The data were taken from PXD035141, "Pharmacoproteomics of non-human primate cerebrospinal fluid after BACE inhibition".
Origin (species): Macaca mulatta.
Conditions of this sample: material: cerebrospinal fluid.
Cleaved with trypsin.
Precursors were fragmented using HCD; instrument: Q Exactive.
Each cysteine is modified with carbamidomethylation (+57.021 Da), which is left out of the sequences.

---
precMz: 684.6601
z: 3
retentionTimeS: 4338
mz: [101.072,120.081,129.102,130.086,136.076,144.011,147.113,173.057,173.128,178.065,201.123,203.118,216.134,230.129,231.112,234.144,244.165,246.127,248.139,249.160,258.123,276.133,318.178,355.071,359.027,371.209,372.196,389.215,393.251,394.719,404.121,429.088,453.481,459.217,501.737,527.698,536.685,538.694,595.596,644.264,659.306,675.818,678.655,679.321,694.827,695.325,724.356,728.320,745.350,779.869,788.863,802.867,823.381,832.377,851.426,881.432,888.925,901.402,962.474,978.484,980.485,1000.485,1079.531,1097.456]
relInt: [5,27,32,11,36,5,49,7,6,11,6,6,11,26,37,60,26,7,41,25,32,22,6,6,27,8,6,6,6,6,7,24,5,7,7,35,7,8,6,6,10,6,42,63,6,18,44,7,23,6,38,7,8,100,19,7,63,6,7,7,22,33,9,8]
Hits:
* QFISSTAYNREGSTFESK (confidence 99%)
Precursor mass error: -0.5 ppm
Backbone bonds with an ion: 8 of 17
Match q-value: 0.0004
Measured neutral mass: 2050.958 Da
Order taken from the database: Q1-F2, Y8-E16
Fragment ions: 101.07 (a1), 120.08 (imm F), 129.10 (y1-H2O), 130.09 (y1-NH3), 136.08 (imm Y), 147.11 (y1), 173.13 (internal IS-CO), 201.12 (internal IS), 216.13 (y2-H2O), 234.14 (y2), 248.14 (a2), 258.12 (b2-H2O), 276.13 (b2), 371.21 (b3-H2O), 372.20 (b3-NH3), 389.22 (b3), 459.22 (b4-NH3), 659.31 (y11^2+), 678.66 (prec-H2O^3+), 694.83 (y12^2+), 745.35 (y13^2+), 779.87 (y14-H2O^2+), 788.86 (y14^2+), 823.38 (y15-H2O^2+), 832.38 (y15^2+), 888.93 (y16^2+), 901.40 (b16-NH3^2+)